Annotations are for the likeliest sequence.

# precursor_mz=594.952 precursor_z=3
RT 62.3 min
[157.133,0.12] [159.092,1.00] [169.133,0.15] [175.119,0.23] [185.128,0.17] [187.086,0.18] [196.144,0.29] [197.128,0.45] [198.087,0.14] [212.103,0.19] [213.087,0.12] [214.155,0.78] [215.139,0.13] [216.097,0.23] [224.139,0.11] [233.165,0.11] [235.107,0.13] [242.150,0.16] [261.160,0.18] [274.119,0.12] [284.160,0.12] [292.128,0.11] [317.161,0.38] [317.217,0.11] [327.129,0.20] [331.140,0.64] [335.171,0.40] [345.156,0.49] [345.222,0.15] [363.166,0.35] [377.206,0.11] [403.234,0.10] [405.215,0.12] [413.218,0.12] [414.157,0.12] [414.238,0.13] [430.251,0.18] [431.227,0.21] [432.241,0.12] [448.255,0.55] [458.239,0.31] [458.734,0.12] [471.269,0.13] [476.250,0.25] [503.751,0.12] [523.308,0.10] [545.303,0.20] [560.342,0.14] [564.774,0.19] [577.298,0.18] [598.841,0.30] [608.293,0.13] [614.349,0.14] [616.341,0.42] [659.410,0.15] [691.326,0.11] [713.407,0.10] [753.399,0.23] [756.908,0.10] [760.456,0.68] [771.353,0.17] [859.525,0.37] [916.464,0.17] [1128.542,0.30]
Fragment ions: 175.12 y1 +R | 345.22 y3 +LG | 545.30 y5 +AE | 616.34 y6 +A | 753.40 y7 +H | 377.21 y7²⁺ | 916.46 y8 +Y | 458.73 y8²⁺ | 1128.54 y10 +PD | 564.77 y10²⁺ | 608.29 y11²⁺ +S | 771.35 y14²⁺ +PND | 242.15 b2 +QI | 224.14 b2-H2O | 214.16 a2 | 327.13 int. PND
Peptide call: QIPNDSPDYHAAELGR
Reliability: 0.99
Matched intensity: 25% | Protein: TPR domain protein (SPO0317, Q5LX99) | Residues: 357-372 | Order not shown by the fragments: Q1-I2, P3-D5, P7-D8, A12-E13, L14-G15
Looks chimeric with: SGWVTVKDAVK (2+, m/z 595.33): 317.22 y3 | 331.14 b3 | 560.34 y5 | 659.41 y6 | 760.46 y7 | 859.53 y8

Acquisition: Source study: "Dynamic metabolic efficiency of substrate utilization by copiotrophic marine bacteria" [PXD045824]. Species in the dataset: Alteromonas macleodii and Ruegeria pomeroyi DSS-3. Conditions of this sample: strain: DSS-3; material: cells; medium: glucose + acetate. The sample was digested using trypsin. The instrument in this experiment was Orbitrap Fusion.